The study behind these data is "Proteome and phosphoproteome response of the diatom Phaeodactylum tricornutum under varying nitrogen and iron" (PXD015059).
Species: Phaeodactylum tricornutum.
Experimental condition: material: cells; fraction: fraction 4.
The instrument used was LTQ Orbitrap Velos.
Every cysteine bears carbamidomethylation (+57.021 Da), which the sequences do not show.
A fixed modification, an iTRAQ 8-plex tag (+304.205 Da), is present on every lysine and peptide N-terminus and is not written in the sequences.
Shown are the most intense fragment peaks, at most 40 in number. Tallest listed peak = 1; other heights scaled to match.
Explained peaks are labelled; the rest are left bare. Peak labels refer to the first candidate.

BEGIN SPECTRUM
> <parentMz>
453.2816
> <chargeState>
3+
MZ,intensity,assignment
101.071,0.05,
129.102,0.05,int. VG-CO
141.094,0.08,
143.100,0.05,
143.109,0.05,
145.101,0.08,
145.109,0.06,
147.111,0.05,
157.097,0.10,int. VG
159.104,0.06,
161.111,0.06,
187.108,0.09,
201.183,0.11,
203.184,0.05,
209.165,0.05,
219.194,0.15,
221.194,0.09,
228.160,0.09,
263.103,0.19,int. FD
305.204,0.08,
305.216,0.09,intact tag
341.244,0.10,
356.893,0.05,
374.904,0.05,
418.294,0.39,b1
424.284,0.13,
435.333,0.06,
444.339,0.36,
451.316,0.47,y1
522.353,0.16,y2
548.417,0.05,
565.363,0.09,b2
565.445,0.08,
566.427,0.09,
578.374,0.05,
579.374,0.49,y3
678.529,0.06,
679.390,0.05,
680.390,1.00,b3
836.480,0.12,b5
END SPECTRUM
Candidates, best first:
* IFDVGAK (0.99)
Mods: only the fixed ones
Elemental formula: C49[13C]14H104N14[15N]2O16
Theoretical neutral mass: 1356.8227 Da
Precursor neutral mass: 1356.823 Da
Residues the ladder does not order: none